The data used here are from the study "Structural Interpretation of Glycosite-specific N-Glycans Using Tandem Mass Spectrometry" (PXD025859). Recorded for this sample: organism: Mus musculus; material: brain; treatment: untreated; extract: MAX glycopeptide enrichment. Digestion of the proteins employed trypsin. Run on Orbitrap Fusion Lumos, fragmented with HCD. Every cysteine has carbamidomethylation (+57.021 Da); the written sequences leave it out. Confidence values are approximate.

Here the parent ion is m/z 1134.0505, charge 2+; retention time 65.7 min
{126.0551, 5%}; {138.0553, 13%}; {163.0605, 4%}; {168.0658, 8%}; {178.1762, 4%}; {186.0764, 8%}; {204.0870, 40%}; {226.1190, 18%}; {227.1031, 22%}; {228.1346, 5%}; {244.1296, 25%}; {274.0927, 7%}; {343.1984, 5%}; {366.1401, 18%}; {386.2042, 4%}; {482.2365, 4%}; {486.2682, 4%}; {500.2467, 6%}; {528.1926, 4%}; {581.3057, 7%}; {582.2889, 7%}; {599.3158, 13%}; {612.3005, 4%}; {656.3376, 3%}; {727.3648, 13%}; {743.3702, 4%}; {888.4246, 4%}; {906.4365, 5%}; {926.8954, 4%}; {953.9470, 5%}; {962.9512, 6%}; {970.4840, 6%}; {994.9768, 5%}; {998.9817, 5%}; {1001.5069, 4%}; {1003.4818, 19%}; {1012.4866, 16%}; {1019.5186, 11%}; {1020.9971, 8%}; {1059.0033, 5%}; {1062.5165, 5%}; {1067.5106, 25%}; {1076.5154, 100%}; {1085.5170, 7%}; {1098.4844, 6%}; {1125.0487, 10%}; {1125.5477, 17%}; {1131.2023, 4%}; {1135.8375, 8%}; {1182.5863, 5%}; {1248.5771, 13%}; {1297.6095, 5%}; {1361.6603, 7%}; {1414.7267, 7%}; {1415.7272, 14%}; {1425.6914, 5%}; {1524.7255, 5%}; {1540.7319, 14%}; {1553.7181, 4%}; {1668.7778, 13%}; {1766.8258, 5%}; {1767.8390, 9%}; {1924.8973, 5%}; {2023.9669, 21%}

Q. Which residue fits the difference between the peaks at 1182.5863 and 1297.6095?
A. The gap is 115.0232, which matches aspartate (D), residue mass 115.0269.

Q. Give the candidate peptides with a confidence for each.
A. GVNTGAVGSYIYDKDPEGTVQP - 99%

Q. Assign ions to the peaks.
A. 244.1296 y2; 343.1984 y3; 727.3648 y7; 970.4840 y9; 1085.5170 y10; 1248.5771 y11; 1361.6603 y12; 1524.7255 y13; 1668.7778 y15; 1767.8390 y16; 998.9817 y19^2+; 500.2467 b6; 599.3158 b7; 656.3376 b8; 743.3702 b9; 906.4365 b10; 1019.5186 b11; 1182.5863 b12; 1297.6095 b13; 1540.7319 b15; 1766.8258 b17; 1924.8973 b19; 962.9512 b19^2+; 2023.9669 b20; 1012.4866 b20^2+; 1076.5154 b21^2+; 226.1190 y2-H2O; 227.1031 y2-NH3; 612.3005 y6-H2O; 1067.5106 y10-H2O; 482.2365 b6-H2O; 581.3057 b7-H2O; 582.2889 b7-NH3; 888.4246 b10-H2O; 1001.5069 b11-H2O; 953.9470 b19-H2O^2+; 1003.4818 b20-H2O^2+; 1125.0487 precursor-H2O^2+; 228.1346 VQ internal; 386.2042 GTVQ internal; 1125.5477 precursor-H2O^2+ M+1

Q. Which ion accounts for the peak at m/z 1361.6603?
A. Identity of m/z 1361.6603: y12 - the last 12 residues (IYDKDPEGTVQP), charge 1+.

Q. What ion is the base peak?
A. The identity of the m/z 1076.5154 peak is b21^2+: the first 21 residues (GVNTGAVGSYIYDKDPEGTVQ), charge 2+.

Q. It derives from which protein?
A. Cysteine-rich protein 2 (Crip2, Q9DCT8, Mus musculus), residues 187 to 208.

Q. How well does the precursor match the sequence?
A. With a calculated m/z of 1134.0450, the error comes to +4.9 ppm.